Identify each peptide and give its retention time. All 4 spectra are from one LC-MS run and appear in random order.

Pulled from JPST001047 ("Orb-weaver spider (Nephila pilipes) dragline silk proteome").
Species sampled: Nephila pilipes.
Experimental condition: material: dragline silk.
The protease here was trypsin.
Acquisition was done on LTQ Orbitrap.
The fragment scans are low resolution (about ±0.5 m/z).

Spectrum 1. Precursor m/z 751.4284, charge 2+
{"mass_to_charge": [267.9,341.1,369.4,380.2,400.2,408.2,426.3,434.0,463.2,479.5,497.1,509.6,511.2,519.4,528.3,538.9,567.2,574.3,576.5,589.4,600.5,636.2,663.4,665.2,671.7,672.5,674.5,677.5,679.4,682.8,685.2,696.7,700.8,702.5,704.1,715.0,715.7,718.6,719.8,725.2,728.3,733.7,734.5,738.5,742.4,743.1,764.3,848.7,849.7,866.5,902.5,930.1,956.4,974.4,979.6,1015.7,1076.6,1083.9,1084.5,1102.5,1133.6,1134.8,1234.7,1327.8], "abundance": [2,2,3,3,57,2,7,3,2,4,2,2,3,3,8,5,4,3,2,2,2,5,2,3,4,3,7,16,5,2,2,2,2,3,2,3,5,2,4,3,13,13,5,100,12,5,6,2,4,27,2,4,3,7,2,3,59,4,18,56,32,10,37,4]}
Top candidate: GPLTGPIQPLQPQR
Reliability: very high
Peak labels:
m/z 738.5: y6
m/z 1076.6: y9
m/z 400.2: y3
m/z 1102.5: b11
m/z 1234.7: y11
m/z 1133.6: y10
m/z 866.5: y7
m/z 1084.5: b11-H2O
m/z 742.4: precursor-H2O(2+)
m/z 1134.8: y10 13C
m/z 528.3: y4
m/z 426.3: b5
m/z 674.5: y12(2+)
m/z 974.4: b10
m/z 764.3: b8
m/z 636.2: b7
m/z 538.9: y9(2+)
m/z 1327.8: b13
m/z 567.2: y10(2+)
m/z 956.4: b10-H2O
m/z 511.2: y4-NH3
m/z 408.2: b5-H2O
m/z 979.6: y8
m/z 341.1: a4
Recorded at 55.3 min

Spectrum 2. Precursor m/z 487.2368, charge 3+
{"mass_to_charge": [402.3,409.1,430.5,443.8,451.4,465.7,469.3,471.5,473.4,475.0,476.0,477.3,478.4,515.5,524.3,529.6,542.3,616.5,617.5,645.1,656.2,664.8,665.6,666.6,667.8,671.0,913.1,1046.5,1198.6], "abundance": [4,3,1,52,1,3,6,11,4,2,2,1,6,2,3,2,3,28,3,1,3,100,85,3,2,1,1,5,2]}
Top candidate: MPGKPC(+57.02)NC(+57.02)LVQR
Reliability: very high
Peak labels:
m/z 664.8: y11(2+)
m/z 443.8: y11(3+)
m/z 616.5: y10(2+)
m/z 1046.5: y8
m/z 473.4: b8(2+)
m/z 402.3: y3
Recorded at 34.2 min

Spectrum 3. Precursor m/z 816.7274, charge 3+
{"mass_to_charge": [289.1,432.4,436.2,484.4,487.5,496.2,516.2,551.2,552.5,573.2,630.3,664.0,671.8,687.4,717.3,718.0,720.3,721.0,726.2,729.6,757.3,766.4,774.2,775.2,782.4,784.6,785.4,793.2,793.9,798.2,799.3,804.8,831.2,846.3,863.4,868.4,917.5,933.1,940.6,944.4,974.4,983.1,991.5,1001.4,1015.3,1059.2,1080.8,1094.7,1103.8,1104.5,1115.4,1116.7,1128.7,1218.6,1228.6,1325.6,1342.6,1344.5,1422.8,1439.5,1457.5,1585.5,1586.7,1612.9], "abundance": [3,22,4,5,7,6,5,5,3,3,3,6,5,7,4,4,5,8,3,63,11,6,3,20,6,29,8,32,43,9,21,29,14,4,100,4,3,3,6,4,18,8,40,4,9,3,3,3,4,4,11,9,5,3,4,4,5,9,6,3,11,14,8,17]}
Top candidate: QNAGLNNVGFNTNIQPSQDFNR
Reliability: very high
Peak labels:
m/z 863.4: y7
m/z 729.6: b14(2+)
m/z 991.5: y8
m/z 793.2: b15(2+)
m/z 432.4: y7(2+)
m/z 1585.5: b15
m/z 1457.5: b14
m/z 1015.3: b10
m/z 1344.5: b13
m/z 1586.7: b15 13C
m/z 983.1: y17(2+)
m/z 766.4: y6
m/z 496.2: y8(2+)
m/z 720.3: b14-H2O(2+)
m/z 551.2: y4
m/z 717.3: y12(2+)
m/z 868.4: b9
m/z 436.2: y3
m/z 1104.5: y9
m/z 1439.5: b14-H2O
m/z 1218.6: y10
m/z 289.1: y2
Recorded at 61.6 min

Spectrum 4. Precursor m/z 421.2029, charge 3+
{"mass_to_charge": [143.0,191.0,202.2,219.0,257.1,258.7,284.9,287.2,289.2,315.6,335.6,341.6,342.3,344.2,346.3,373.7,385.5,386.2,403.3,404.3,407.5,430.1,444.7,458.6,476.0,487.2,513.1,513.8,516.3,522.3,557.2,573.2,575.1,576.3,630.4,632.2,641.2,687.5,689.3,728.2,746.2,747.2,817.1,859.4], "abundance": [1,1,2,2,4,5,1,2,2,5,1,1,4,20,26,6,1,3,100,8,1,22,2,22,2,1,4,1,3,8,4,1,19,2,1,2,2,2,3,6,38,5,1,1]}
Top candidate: SMADAVGGGLGGNR
Reliability: very high
Peak labels:
m/z 403.3: y4
m/z 746.2: b9
m/z 346.3: y3
m/z 458.6: b11(2+)
m/z 430.1: b10(2+)
m/z 344.2: y8(2+)
m/z 575.1: b6
m/z 404.3: y4 13C
m/z 522.3: y12(2+)
m/z 728.2: b9-H2O
m/z 373.7: b9(2+)
m/z 258.7: y5(2+)
m/z 315.6: y7(2+)
m/z 747.2: b9 13C
m/z 557.2: b6-H2O
m/z 516.3: y5
m/z 386.2: y4-NH3
m/z 689.3: b8
m/z 219.0: b2
m/z 289.2: y2
m/z 687.5: y8
m/z 576.3: b6 13C
Recorded at 43.3 min